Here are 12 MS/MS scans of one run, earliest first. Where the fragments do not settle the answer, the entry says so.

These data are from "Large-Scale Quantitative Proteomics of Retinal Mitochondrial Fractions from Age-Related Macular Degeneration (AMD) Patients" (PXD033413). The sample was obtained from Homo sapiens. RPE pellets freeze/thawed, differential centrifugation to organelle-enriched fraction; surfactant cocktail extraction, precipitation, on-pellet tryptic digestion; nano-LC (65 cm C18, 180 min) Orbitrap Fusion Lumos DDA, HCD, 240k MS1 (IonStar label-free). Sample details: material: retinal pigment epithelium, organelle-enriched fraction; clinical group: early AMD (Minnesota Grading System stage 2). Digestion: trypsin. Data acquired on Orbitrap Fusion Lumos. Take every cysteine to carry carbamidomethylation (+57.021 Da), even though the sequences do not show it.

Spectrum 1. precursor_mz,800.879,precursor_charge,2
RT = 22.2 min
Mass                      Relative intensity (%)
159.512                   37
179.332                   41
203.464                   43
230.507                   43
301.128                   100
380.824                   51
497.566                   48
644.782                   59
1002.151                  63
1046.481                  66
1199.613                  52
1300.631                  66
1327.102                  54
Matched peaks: {"y10": 1300.631, "b2 +YH": 301.128, "b8": 1046.481}
Match: YHRPEFESFFNK
Conf.: 60%
Other possibilities: -
Measured neutral mass: 1599.743 Da

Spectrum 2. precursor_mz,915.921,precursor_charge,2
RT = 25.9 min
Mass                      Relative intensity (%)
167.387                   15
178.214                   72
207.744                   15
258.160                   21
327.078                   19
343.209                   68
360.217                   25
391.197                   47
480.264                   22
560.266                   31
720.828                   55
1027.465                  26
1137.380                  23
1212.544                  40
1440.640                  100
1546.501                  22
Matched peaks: {"y3 +PAR": 343.209, "y4 +H": 480.264, "y9": 1027.465, "y11 +GQ": 1212.544, "y13 +PM": 1440.640, "y13^2": 720.828, "b3 +KFD": 391.197, "b2-18": 258.160}
Match: KFDPMGQQTCSAHPAR
Conf.: 90%
Other possibilities: -
Molecular formula: C76H119N25O24S2; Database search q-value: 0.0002; Measured neutral mass: 1829.827 Da; Residues whose order the peaks leave open: K1-D3, P4-M5, G6-Q7, Q8-A12, P14-R16

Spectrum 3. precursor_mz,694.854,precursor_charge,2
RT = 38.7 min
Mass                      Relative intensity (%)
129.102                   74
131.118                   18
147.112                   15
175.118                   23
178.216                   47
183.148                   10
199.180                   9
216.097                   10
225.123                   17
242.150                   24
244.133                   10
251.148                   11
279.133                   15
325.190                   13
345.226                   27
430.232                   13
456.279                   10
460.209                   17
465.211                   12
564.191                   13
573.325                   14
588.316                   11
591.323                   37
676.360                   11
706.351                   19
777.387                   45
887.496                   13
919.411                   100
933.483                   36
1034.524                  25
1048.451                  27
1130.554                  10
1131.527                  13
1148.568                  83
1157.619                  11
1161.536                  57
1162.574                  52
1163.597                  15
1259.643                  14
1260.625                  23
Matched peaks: {"y1 +R": 175.118, "y3 +GL": 345.226, "y8": 919.411, "y8^2": 460.209, "y9 +E": 1048.451, "y10 +I": 1161.536}
Match: KVIEPMACDGLR
Conf.: 99%
Other possibilities: -
Molecular formula: C58H101N17O18S2; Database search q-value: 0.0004; Measured neutral mass: 1387.693 Da; Residues whose order the peaks leave open: K1-V2, P5-D9, G10-L11

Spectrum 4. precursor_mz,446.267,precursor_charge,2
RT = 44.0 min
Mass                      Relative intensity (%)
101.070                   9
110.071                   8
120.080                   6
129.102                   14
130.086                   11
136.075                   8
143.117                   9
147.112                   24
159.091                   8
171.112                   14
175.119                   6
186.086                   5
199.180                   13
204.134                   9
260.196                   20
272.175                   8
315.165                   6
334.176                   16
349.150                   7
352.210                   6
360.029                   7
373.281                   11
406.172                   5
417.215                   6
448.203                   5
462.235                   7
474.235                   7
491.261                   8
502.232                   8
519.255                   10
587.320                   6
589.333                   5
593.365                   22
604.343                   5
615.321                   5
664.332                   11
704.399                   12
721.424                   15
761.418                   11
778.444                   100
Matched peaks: {"y1 +K": 147.112, "y2 +I": 260.196, "y3 +L": 373.281, "y5 +GY": 593.365, "y6 +Q": 721.424, "y7 +G": 778.444, "b2 +IG": 171.112, "b5 +QGY": 519.255, "y1-18": 129.102, "y1-17": 130.086, "y6-17": 704.399, "y7-17": 761.418, "b5-17": 502.232, "a2": 143.117, "a5": 491.261, "int GQ": 186.086, "int GYL": 334.176, "int QGY": 349.150, "int GQGY": 406.172, "int QGYL": 462.235, "Q immonium": 101.070, "Y immonium": 136.075}
Match: IGQGYLIK
Conf.: 99%
Other possibilities: -
Molecular formula: C42H70N10O11; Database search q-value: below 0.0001; Measured neutral mass: 890.519 Da; Residues whose order the peaks leave open: G4-Y5

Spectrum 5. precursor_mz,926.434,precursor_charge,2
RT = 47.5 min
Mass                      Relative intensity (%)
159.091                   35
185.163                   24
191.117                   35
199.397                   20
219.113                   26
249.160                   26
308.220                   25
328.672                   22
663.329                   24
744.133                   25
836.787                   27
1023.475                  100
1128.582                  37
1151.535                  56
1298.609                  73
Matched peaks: {"y5": 663.329, "y9": 1023.475, "y10 +Q": 1151.535, "y11 +F": 1298.609, "b2 +FA": 219.113, "a2": 191.117}
Match: FAATYFQGTTTHSYTR
Conf.: 90%
Other possibilities: -
Molecular formula: C84H118N22O26; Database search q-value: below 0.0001; Measured neutral mass: 1850.853 Da; Residues whose order the peaks leave open: F1-A2, A3-Y5, G8-T11, H12-R16

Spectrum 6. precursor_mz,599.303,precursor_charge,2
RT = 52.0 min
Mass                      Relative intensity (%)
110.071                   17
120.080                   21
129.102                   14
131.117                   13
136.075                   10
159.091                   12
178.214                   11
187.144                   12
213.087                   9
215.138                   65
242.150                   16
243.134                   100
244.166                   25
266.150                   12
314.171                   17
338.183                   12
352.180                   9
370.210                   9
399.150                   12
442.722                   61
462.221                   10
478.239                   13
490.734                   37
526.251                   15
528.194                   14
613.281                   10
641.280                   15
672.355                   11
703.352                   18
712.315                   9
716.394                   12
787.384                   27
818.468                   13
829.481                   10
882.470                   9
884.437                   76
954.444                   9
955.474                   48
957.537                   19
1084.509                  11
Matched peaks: {"y2 +PK": 244.166, "y6": 672.355, "y7 +D": 787.384, "y8 +P": 884.437, "y8^2": 442.722, "y9 +A": 955.474, "y9^2": 478.239, "y10 +E": 1084.509, "b2 +LE": 243.134, "b3 +A": 314.171, "b5 +PD": 526.251, "b7 +AD": 712.315, "b9 +EL": 954.444, "y1-18": 129.102, "a2": 215.138, "int PD": 213.087, "int PDAD": 399.150, "int PDADE": 528.194, "int PDADEL": 641.280}
Match: LEAPDADELPK
Conf.: 99%
Other possibilities: -
Molecular formula: C52H84N12O20; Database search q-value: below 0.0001; Measured neutral mass: 1196.591 Da; Residues whose order the peaks leave open: A6-D7, E8-L9, P10-K11
Probably mixed in: LQQIAAALENK (2+), giving b2 242.150, b3 370.210, y7 716.394, y8 829.481, y9 957.537

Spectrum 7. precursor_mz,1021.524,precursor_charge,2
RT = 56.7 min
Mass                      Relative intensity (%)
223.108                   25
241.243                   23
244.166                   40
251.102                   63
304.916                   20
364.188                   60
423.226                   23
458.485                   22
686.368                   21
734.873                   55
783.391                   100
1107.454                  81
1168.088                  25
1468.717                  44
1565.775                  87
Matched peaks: {"y2 +PK": 244.166, "y13": 1468.717, "y13^2": 734.873, "y14 +P": 1565.775, "y14^2": 783.391, "b2 +SY": 251.102, "b3 +L": 364.188, "a2": 223.108}
Match: SYLLPPPQTDDKINSEPK
Conf.: 90%
Other possibilities: -
Molecular formula: C91H144N22O31; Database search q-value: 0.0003; Measured neutral mass: 2041.033 Da; Residues whose order the peaks leave open: S1-Y2, P6-E16, P17-K18

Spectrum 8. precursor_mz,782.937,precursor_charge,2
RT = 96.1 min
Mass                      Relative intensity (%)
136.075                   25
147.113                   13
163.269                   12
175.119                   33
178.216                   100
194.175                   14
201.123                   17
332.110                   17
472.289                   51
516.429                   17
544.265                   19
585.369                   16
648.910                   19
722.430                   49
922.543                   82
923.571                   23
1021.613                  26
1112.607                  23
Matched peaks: {"y1 +R": 175.119, "y4 +PLS": 472.289, "y5 +L": 585.369, "y6 +H": 722.430, "y8 +SI": 922.543, "y9 +V": 1021.613, "b5": 544.265, "int SI": 201.123, "int SED": 332.110}
Match: VSEDLVSIHLPLSR
Conf.: 90%
Other possibilities: -
Molecular formula: C69H117N19O22; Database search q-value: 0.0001; Measured neutral mass: 1563.859 Da; Residues whose order the peaks leave open: V1-L5, S7-I8, P11-S13

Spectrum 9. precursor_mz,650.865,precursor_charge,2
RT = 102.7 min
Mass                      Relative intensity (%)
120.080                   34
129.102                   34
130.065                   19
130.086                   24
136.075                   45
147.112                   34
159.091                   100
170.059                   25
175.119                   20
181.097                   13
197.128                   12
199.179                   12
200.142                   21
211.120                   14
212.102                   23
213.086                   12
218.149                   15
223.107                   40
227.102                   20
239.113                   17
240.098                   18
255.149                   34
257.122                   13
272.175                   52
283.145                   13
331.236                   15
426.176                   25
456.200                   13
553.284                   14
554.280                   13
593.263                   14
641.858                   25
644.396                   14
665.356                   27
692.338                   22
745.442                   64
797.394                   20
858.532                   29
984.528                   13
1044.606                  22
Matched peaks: {"y1 +K": 147.112, "y2 +A": 218.149, "y3 +L": 331.236, "y6 +ALE": 644.396, "y7 +T": 745.442, "y8 +I": 858.532, "y9 +W": 1044.606, "b2 +QQ": 257.122, "y1-18": 129.102, "y1-17": 130.086, "b2-18": 239.113, "b2-17": 240.098, "b3-17": 426.176, "p-18^2": 641.858, "W immonium": 159.091}
Match: QQWITALELAK
Conf.: 99%
Other possibilities: -
Molecular formula: C60H97N15O17; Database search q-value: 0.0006; Measured neutral mass: 1299.715 Da; Residues whose order the peaks leave open: A6-E8

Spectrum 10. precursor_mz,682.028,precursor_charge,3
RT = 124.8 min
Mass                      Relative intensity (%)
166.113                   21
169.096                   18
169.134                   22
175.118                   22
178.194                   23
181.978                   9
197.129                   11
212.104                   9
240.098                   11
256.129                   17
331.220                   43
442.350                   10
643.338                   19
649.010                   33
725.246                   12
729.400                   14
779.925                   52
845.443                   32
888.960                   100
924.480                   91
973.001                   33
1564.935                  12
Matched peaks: {"y1 +R": 175.118, "y2 +R": 331.220, "y2^2": 166.113, "y12^2": 729.400, "y13^2 +T": 779.925, "y14^2 +M": 845.443, "y15^2 +S": 888.960, "y16^2 +A": 924.480, "y17^2 +P": 973.001, "y17^3": 649.010, "b2 +VP": 197.129, "a2": 169.134, "int PA": 169.096, "int PAS": 256.129}
Match: VPASMTAEELTLEILDRR
Conf.: 90%
Other possibilities: -
Molecular formula: C87H150N24O30S; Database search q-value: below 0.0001; Measured neutral mass: 2043.062 Da; Residues whose order the peaks leave open: A7-D16

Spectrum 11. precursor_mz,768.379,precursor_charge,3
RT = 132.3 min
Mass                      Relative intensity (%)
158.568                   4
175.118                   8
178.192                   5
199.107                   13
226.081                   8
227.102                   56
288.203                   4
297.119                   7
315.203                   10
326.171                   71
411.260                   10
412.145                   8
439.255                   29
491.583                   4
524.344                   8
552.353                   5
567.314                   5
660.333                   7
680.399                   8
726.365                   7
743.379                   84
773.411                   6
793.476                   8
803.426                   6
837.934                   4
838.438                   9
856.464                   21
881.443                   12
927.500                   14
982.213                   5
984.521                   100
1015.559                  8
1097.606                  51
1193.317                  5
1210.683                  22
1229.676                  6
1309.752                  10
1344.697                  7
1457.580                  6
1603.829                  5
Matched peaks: {"y1 +R": 175.118, "y2 +L": 288.203, "y5 +ENE": 660.333, "y6 +L": 773.411, "y8 +NK": 1015.559, "y10 +TI": 1229.676, "y11 +D": 1344.697, "y13 +MQ": 1603.829, "y14^2 +A": 837.934, "y15^2 +S": 881.443, "b2-17": 226.081, "b3-17": 297.119, "b4-17": 412.145, "y14^2 iso1": 838.438}
Match: QNADISAMQDTINKLENELR
Conf.: 90%
Other possibilities: -
Molecular formula: C94H159N29O36S; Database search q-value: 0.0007; Measured neutral mass: 2302.115 Da; Residues whose order the peaks leave open: Q1-I5, M8-Q9, T11-I12, N13-K14, E16-E18

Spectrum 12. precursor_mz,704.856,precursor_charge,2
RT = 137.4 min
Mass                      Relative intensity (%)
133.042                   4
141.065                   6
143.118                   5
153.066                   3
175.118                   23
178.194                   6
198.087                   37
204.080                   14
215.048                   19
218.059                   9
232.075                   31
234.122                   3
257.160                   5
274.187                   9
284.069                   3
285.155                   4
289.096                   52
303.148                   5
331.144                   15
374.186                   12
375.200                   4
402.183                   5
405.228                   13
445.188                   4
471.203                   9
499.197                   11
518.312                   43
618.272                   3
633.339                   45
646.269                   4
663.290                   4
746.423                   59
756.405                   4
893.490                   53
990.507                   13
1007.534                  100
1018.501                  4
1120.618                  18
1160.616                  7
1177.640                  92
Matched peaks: {"y1 +R": 175.118, "y2 +V": 274.187, "y3 +M": 405.228, "y4 +L": 518.312, "y5 +D": 633.339, "y6 +I": 746.423, "y7 +F": 893.490, "y8 +N": 1007.534, "y9 +L": 1120.618, "y10 +G": 1177.640, "b2 +AC": 232.075, "b3 +G": 289.096, "b4 +L": 402.183, "b6 +NF": 663.290, "y2-17": 257.160, "y8-17": 990.507, "y10-17": 1160.616, "b5-17": 499.197, "b6-17": 646.269, "a2": 204.080, "a4": 374.186, "int CG": 218.059, "int GLN": 285.155, "int CGL": 331.144, "int LNF": 375.200, "int CGLN": 445.188, "C(cam) immonium": 133.042}
Match: ACGLNFIDLMVR
Conf.: 99%
Other possibilities: -
Molecular formula: C61H101N17O17S2; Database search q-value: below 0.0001; Measured neutral mass: 1407.697 Da; Residues whose order the peaks leave open: A1-C2